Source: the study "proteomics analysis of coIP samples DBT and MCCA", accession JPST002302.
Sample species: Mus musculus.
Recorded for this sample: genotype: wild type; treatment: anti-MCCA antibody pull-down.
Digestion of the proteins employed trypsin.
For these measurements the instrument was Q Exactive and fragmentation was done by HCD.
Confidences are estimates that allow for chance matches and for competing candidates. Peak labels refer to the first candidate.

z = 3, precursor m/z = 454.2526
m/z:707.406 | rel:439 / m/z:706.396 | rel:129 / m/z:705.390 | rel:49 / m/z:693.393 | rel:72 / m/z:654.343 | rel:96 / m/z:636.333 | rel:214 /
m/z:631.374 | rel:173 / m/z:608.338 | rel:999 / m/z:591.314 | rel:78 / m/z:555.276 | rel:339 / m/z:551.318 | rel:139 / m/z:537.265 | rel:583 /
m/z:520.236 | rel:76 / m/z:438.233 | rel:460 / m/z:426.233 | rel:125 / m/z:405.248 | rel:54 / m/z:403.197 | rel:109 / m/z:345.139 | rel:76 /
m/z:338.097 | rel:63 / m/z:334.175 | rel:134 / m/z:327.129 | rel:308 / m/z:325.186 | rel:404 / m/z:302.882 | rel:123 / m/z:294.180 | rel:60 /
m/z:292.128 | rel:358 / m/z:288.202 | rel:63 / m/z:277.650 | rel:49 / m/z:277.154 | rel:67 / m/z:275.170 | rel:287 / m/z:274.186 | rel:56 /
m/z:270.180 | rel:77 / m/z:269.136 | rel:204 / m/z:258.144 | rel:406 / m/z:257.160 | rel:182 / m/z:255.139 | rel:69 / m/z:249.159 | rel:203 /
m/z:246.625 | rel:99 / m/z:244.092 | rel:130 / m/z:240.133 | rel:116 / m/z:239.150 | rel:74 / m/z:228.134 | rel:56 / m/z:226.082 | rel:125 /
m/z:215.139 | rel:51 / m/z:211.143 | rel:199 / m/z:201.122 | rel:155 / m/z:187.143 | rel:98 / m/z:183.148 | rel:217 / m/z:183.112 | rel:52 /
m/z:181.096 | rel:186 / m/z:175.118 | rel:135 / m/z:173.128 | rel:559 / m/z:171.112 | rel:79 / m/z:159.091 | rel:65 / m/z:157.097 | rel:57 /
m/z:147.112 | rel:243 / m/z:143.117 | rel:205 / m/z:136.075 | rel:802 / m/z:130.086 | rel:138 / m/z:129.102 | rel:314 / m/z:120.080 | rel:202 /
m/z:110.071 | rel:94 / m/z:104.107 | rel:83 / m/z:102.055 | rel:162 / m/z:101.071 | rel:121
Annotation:
147.112 → y1 +K
275.170 → y2 +Q
438.233 → y3 +Y
551.318 → y4 +L
608.338 → y5 +G
707.406 → y6 +V
211.143 → b2 +PL
325.186 → b3 +N
555.276 → b5 +ET
654.343 → b6 +V
129.102 → y1-H2O
130.086 → y1-NH3
257.160 → y2-H2O
258.144 → y2-NH3
591.314 → y5-NH3
537.265 → b5-H2O
636.333 → b6-H2O
183.148 → a2
143.117 → internal GL-CO
157.097 → internal VG
171.112 → internal GL
173.128 → internal TV-CO
183.112 → internal TV-H2O
201.122 → internal TV
226.082 → internal NE-H2O
228.134 → internal LN
244.092 → internal NE
249.159 → internal LY-CO
270.180 → internal VGL
277.154 → internal LY
292.128 → internal YQ
327.129 → internal NET-H2O
334.175 → internal GLY
345.139 → internal NET
101.071 → imm(Q)
102.055 → imm(E)
136.075 → imm(Y)
Proposed peptide: PLNETVVGLYQK
P(correct): 99%
Mass error: -2.8 ppm
Matched intensity: 78%
Backbone bonds with an ion: 9 of 11
Observed mass: 1359.736 Da